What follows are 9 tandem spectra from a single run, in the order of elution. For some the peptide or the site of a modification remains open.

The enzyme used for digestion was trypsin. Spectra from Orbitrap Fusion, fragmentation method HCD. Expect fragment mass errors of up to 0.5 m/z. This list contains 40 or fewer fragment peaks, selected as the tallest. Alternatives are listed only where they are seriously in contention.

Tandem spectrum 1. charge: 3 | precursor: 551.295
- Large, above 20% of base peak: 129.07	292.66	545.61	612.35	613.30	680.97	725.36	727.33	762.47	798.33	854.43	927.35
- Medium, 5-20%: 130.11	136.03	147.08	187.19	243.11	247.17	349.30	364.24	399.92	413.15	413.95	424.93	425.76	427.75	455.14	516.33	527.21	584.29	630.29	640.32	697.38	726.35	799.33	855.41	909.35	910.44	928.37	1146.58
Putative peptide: AIRDGVIEASINHEK - probable, 90%
Observed mass: 1650.863 Da
Assigned peaks:
mz,ion
129.07,y1-H2O
147.08,y1
364.24,y6++
399.92,y7++
413.15,y3
427.75,b8++
527.21,y4
545.61,p-H2O+++
584.29,a6
612.35,b6
613.30,b6 13C
640.32,y5
725.36,b7
726.35,b7 13C
727.33,y6
798.33,y7
799.33,y7 13C
854.43,b8
855.41,b8 13C
909.35,y8-H2O
910.44,y8-H2O 13C
927.35,y8
928.37,y8 13C

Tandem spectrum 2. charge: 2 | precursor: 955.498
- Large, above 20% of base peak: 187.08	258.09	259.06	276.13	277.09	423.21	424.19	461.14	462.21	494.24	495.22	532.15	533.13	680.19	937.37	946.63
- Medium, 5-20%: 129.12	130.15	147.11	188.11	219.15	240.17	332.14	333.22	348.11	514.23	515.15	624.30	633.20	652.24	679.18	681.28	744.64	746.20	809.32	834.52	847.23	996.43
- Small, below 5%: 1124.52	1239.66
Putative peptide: EIVSELDKHIIGQ[Deamidated]DNAK - uncertain, 50%; alternatively EIVSELDKHIIGQDN[Deamidated]AK - outside chance, 20%
The doubt is over which residue is modified.
Observed mass: 1908.981 Da
Assigned peaks under the best match:
mz,ion
129.12,y1-H2O
147.11,y1
332.14,y3
633.20,y6
746.20,y7
834.52,y15++
847.23,b15++
946.63,p-H2O++
996.43,y9
1124.52,y10
1239.66,y11

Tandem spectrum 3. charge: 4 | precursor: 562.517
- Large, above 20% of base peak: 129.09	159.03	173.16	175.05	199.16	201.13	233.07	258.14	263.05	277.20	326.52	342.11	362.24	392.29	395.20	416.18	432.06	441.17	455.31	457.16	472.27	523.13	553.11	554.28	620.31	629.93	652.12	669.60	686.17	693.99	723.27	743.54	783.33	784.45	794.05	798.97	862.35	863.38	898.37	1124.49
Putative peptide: HMFHVAWVDPEDPYK[Formyl]GYK - outside chance, 35%
Observed mass: 2246.039 Da
Assigned peaks:
mz,ion
129.09,y1-H2O
159.03,imm. W
277.20,b4++
326.52,b5++
362.24,b6++
392.29,y6++
416.18,b3
455.31,b7++
523.13,y4
553.11,b4
554.28,b4 13C
620.31,y10++
652.12,b5
669.60,y11++
686.17,y5
723.27,b6
783.33,y6
784.45,y6 13C
863.38,b14++
898.37,y7
1124.49,y9

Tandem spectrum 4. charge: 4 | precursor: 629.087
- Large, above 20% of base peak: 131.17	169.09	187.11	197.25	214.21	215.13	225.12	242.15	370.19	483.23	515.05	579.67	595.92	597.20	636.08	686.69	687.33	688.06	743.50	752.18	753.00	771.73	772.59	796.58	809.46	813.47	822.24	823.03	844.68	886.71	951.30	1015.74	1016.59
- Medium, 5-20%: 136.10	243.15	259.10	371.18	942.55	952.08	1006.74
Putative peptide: LQQIEEETGLTIEQ[Deamidated]VKDINRR - uncertain, 50%; alternatively LQQIEEETGLTIEQVKDIN[Deamidated]RR - uncertain, 40%
The doubt is over which residue is modified.
Observed mass: 2512.319 Da
Assigned peaks under the best match:
mz,ion
214.21,a2
225.12,b2-NH3
242.15,b2
370.19,b3
483.23,b4
636.08,y10++
686.69,y11++
743.50,y12++
771.73,y13++
813.47,y14-H2O++
822.24,y14++
886.71,y15++
942.55,y16-H2O++
951.30,y16++
1015.74,y17++

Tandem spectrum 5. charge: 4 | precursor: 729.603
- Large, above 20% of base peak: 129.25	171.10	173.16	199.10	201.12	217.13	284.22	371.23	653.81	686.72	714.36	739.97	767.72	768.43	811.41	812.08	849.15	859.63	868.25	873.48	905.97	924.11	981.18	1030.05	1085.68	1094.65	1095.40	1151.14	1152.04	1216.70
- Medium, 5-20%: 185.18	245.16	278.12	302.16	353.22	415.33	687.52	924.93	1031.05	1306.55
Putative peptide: SIIGLMIESNIHEGN[Deamidated]QSSEQPRSEMK - favoured, 70%; alternatively SIIGLMIESN[Deamidated]IHEGNQSSEQPRSEMK - outside chance, 10%
The doubt is over which residue is modified.
Observed mass: 2914.383 Da
Assigned peaks under the best match:
mz,ion
129.25,y1-H2O
173.16,a2
201.12,b2
278.12,y2
353.22,b4-H2O
371.23,b4
653.81,y11++
739.97,y13++
767.72,y20+++
811.41,y21+++
849.15,y22+++
868.25,y23+++
905.97,y24+++
924.11,b25+++
1030.05,y18++
1094.65,y19++
1151.14,y20++
1216.70,y21++
1306.55,y11

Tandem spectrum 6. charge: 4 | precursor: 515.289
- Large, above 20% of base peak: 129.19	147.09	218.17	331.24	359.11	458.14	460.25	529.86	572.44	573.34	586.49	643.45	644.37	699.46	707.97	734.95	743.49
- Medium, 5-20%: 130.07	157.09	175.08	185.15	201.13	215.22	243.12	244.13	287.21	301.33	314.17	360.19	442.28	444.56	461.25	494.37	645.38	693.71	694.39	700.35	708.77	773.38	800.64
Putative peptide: RSDVPYK[Acetyl]VAINEAIELAK - uncertain, 40%
Observed mass: 2057.127 Da
Assigned peaks:
mz,ion
147.09,y1
201.13,y2-NH3
218.17,y2
287.21,y5++
314.17,y3-NH3
331.24,y3
359.11,b3
360.19,b3 13C
442.28,y4-H2O
458.14,b4
460.25,y4
461.25,y4 13C
494.37,b8++
529.86,b9++
573.34,y5
586.49,b10++
643.45,b11++
644.37,y6
645.38,y6 13C
707.97,b12++
743.49,b13++ or y13-H2O++
773.38,y7

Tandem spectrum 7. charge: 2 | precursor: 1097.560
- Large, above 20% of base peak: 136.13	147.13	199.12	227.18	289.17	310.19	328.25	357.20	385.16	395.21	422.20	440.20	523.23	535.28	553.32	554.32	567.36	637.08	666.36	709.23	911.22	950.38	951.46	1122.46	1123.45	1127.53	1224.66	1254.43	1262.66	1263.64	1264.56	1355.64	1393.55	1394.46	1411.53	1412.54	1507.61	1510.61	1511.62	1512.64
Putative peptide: IITIGSVVGTMGN[Deamidated]GGQANYAAAK - favoured, 65%; alternatively IITIGSVVGTMGNGGQAN[Deamidated]YAAAK - outside chance, 20%
The doubt is over which residue is modified.
Observed mass: 2193.105 Da
Assigned peaks under the best match:
mz,ion
136.13,imm. Y
147.13,y1
199.12,a2
227.18,b2
289.17,y3
310.19,b3-H2O
328.25,b3
523.23,y5
567.36,b6-H2O
637.08,y6
666.36,b7-H2O
950.38,y10
1122.46,y12
1123.45,y12 13C
1393.55,y15-H2O
1394.46,y15-NH3
1411.53,y15
1510.61,y16

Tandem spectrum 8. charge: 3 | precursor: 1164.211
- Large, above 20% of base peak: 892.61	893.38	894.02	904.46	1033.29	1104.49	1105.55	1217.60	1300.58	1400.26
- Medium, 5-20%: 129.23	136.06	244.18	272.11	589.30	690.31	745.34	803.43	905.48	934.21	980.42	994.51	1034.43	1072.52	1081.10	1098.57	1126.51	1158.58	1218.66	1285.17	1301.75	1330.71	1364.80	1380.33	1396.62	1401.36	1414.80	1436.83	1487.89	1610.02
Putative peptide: GGGDETFVQGRYEGFGPN[Deamidated]GSM[Oxidation]IIAETLTSNVNR - favoured, 75%
Observed mass: 3489.611 Da
Assigned peaks:
mz,ion
136.06,imm. Y
272.11,y2-NH3
589.30,y5
690.31,y6
745.34,b8-H2O
803.43,y7
904.46,y8
905.48,y8 13C
1081.10,b21++
1104.49,y10 or b11
1126.51,y31+++
1158.58,p-H2O+++
1217.60,y11
1218.66,y11 13C
1285.17,b25-H2O++
1300.58,y24++
1330.71,y12
1364.80,y25++
1396.62,b13
1487.89,y27++

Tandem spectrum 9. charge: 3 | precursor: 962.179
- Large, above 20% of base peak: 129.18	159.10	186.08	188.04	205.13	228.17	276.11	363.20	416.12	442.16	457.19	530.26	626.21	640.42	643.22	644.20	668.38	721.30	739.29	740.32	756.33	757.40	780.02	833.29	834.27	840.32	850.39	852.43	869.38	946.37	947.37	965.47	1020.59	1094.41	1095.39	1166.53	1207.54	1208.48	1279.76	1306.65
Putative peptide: KVVLEVPASADGILDAVLEDEGTTVTSR - probable, 90%
Observed mass: 2883.515 Da
Assigned peaks:
mz,ion
228.17,b2
363.20,y3
640.42,b13++ or a6
668.38,b6
721.30,y7
850.39,y8
946.37,y18++
965.47,y9
1094.41,y10
1095.39,y10 13C
1166.53,b12
1207.54,y11
1208.48,y11 13C
1279.76,y25++ or b13
1306.65,y12